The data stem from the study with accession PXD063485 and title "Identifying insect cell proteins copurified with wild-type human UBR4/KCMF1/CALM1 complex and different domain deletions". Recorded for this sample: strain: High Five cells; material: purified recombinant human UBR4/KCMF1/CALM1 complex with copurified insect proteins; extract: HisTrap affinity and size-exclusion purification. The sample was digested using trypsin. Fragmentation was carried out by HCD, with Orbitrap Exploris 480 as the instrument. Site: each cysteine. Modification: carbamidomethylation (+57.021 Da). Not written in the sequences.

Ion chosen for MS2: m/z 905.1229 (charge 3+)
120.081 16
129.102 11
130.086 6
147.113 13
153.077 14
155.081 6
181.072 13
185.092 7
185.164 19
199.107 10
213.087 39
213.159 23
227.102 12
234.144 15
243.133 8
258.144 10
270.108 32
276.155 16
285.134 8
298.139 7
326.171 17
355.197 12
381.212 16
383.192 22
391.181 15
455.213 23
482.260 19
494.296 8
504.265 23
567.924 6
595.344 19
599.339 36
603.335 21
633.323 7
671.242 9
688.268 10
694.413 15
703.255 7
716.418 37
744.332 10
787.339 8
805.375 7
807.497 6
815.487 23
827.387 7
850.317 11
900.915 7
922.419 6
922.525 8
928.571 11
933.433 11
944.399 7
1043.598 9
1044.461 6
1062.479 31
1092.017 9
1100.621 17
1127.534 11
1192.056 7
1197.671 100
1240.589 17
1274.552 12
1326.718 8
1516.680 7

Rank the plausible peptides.
IVFSGEGDQEPDLEPGDLVLVLDEK (99%)

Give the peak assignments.
120.081 [immonium F], 129.102 [y1-H2O], 130.086 [y1-NH3], 147.113 [y1], 155.081 [internal PG], 185.092 [internal PD-CO], 185.164 [a2], 199.107 [internal EP-CO], 213.087 [internal PD], 213.159 [b2], 227.102 [internal EP], 243.133 [internal LE], 258.144 [y2-H2O], 270.108 [internal PGD], 276.155 [y2], 326.171 [internal PDL], 383.192 [internal PGDL], 391.181 [y3], 455.213 [internal EPDL], 482.260 [internal PGDLV], 504.265 [y4], 595.344 [internal PGDLVL], 599.339 [y11++], 603.335 [y5], 633.323 [b6], 716.418 [y6], 805.375 [b8], 815.487 [y7], 928.571 [y8], 933.433 [b9], 1043.598 [y9], 1044.461 [b10-H2O], 1062.479 [b10], 1100.621 [y10], 1197.671 [y11], 1274.552 [b12], 1326.718 [y12], 1516.680 [b14]